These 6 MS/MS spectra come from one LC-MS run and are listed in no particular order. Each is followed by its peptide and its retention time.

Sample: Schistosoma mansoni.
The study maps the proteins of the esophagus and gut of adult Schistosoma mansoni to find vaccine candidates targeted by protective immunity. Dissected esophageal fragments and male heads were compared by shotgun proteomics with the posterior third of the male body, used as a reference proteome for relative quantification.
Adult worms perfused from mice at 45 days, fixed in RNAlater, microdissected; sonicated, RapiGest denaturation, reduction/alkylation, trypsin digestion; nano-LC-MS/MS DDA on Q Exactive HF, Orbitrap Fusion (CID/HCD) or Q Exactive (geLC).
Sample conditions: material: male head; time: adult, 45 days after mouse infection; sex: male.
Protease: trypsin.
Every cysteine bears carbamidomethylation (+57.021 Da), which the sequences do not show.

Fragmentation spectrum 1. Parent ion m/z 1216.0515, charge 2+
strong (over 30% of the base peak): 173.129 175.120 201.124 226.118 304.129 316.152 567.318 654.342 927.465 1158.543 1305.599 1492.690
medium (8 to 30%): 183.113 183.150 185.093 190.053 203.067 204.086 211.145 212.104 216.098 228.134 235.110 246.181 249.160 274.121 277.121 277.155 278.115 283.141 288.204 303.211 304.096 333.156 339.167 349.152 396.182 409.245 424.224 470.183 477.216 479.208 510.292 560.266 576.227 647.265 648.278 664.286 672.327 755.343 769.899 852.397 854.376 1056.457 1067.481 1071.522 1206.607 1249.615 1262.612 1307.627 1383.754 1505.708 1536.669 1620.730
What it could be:
1) SDLYNAFEWFSGSCLSGTYVK (99%)
Matched peaks: 203.067 [b_2]; 246.181 [y_2]; 316.152 [b_3]; 333.156 [int(NAF)]; 349.152 [int(YNA)]; 409.245 [y_3]; 479.208 [b_4]; 510.292 [y_4]; 567.318 [y_5]; 576.227 [b_5-NH3]; 647.265 [b_6-NH3]; 654.342 [y_6]; 664.286 [b_6]; 927.465 [y_8]; 1071.522 [y_10]; 1158.543 [y_11]; 1305.599 [y_12]; 1620.730 [y_14]
RT: 196.3 min

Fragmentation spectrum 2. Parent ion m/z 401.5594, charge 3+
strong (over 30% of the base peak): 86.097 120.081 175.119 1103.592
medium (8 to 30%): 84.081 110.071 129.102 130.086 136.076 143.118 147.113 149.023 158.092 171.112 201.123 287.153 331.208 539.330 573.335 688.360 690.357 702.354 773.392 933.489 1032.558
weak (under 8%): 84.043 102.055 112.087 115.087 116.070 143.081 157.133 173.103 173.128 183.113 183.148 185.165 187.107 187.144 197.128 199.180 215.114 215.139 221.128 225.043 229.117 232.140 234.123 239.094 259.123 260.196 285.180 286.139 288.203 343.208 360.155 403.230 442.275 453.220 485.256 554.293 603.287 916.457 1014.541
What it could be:
1) VAVSRPFDVGR (99%)
Matched peaks: 112.087 [R-NH3 immonium]; 120.081 [F immonium]; 143.118 [a_2]; 158.092 [y_1-NH3]; 171.112 [b_2]; 175.119 [y_1]; 215.114 [y_2-NH3]; 232.140 [y_2]; 331.208 [y_3]; 343.208 [int(VSR)]; 360.155 [int(PFD)]; 690.357 [y_6]; 916.457 [y_8-NH3]; 933.489 [y_8]; 1014.541 [y_9-H2O]; 1032.558 [y_9]; 1103.592 [y_10]
RT: 50.5 min

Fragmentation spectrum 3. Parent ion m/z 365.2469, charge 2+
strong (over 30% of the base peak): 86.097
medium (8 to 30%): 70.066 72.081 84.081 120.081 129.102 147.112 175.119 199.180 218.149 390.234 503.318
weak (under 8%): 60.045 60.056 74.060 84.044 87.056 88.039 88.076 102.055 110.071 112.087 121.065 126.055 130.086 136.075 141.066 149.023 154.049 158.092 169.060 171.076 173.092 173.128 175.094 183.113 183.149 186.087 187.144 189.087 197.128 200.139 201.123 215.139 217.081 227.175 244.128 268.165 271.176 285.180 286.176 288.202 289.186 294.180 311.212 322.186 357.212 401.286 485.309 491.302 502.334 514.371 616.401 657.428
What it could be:
1) LLLTAAK (99%)
Matched peaks: 74.060 [T immonium]; 84.081 [K-NH3 immonium]; 86.097 [L/I immonium]; 129.102 [y_1-H2O]; 130.086 [y_1-NH3]; 147.112 [y_1]; 173.092 [int(TA)]; 187.144 [int(LT-CO)]; 197.128 [int(LT-H2O)]; 199.180 [a_2]; 200.139 [y_2-H2O]; 201.123 [y_2-NH3]; 215.139 [int(LT)]; 218.149 [y_2]; 227.175 [b_2]; 244.128 [int(TAA)]; 268.165 [int(LTA-H2O)]; 271.176 [y_3-H2O]; 286.176 [int(LTA)]; 289.186 [y_3]; 357.212 [int(LTAA)]; 390.234 [y_4]; 485.309 [y_5-H2O]; 503.318 [y_5]; 616.401 [y_6]
RT: 34.8 min

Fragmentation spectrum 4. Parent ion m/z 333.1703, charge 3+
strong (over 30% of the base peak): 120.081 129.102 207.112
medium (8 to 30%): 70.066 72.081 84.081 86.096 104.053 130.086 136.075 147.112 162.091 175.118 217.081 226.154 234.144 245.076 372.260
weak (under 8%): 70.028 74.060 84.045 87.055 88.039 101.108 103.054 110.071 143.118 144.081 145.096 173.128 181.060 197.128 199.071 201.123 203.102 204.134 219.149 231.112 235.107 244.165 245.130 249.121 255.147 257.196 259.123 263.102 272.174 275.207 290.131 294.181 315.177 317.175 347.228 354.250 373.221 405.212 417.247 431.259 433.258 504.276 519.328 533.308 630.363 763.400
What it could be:
1) SFDEFPKK (99%)
Matched peaks: 70.066 [P immonium]; 74.060 [y_1++]; 84.045 [E-H2O immonium]; 84.081 [K-NH3 immonium]; 88.039 [D immonium]; 101.108 [K immonium]; 120.081 [F immonium]; 129.102 [y_1-H2O]; 130.086 [y_1-NH3]; 147.112 [y_1]; 207.112 [a_2]; 217.081 [int(DE-CO)]; 226.154 [int(PK)]; 235.107 [b_2]; 245.076 [int(DE)]; 245.130 [int(FP)]; 257.196 [y_2-H2O]; 263.102 [int(FD)]; 275.207 [y_2]; 354.250 [y_3-H2O]; 372.260 [y_3]; 373.221 [int(FPK)]; 519.328 [y_4]; 630.363 [y_5-H2O]; 763.400 [y_6]
RT: 31.4 min

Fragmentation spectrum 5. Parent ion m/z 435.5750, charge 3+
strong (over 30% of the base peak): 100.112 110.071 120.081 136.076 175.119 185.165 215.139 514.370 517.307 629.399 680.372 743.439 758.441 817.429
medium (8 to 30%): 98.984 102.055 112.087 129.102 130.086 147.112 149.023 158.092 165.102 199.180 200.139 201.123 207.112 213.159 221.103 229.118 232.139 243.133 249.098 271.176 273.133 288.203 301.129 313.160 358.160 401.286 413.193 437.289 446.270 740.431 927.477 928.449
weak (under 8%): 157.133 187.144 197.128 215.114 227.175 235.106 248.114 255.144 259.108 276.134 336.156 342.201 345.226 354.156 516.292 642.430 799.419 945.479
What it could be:
1) LVFQHYATLGR (99%)
Matched peaks: 110.071 [H immonium]; 112.087 [R-NH3 immonium]; 120.081 [F immonium]; 136.076 [Y immonium]; 158.092 [y_1-NH3]; 175.119 [y_1]; 185.165 [a_2]; 187.144 [int(TL-CO)]; 197.128 [int(TL-H2O)]; 207.112 [int(YA-CO)]; 213.159 [b_2]; 215.114 [y_2-NH3]; 215.139 [int(TL)]; 232.139 [y_2]; 235.106 [int(YA)]; 273.133 [int(HY-CO)]; 276.134 [int(FQ)]; 301.129 [int(HY)]; 336.156 [int(YAT)]; 345.226 [y_3]; 413.193 [int(FQH)]; 446.270 [y_4]; 517.307 [y_5]; 680.372 [y_6]; 799.419 [y_7-H2O]; 817.429 [y_7]; 927.477 [y_8-H2O]; 945.479 [y_8]
RT: 76.0 min

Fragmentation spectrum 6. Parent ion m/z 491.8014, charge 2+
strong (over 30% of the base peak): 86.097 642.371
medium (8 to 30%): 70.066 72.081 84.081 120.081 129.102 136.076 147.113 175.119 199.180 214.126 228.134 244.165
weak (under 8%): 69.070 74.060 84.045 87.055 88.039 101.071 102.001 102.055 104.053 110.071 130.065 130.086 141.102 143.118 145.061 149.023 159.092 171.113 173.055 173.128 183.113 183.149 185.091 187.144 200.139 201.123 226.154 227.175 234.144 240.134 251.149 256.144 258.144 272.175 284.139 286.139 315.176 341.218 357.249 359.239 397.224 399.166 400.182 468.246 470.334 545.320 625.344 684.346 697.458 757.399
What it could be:
1) DGLNILLPK (99%)
Matched peaks: 70.066 [P immonium]; 84.081 [K-NH3 immonium]; 86.097 [L/I immonium]; 87.055 [N immonium]; 88.039 [a_1]; 129.102 [y_1-H2O]; 130.086 [y_1-NH3]; 143.118 [int(GL-CO)]; 145.061 [a_2]; 147.113 [y_1]; 171.113 [int(GL)]; 173.055 [b_2]; 199.180 [int(IL-CO)]; 200.139 [int(LN-CO)]; 226.154 [y_2-H2O]; 227.175 [int(IL)]; 228.134 [int(LN)]; 244.165 [y_2]; 258.144 [a_3]; 286.139 [b_3]; 341.218 [int(LNI)]; 357.249 [y_3]; 400.182 [b_4]; 470.334 [y_4]; 697.458 [y_6]
RT: 115.9 min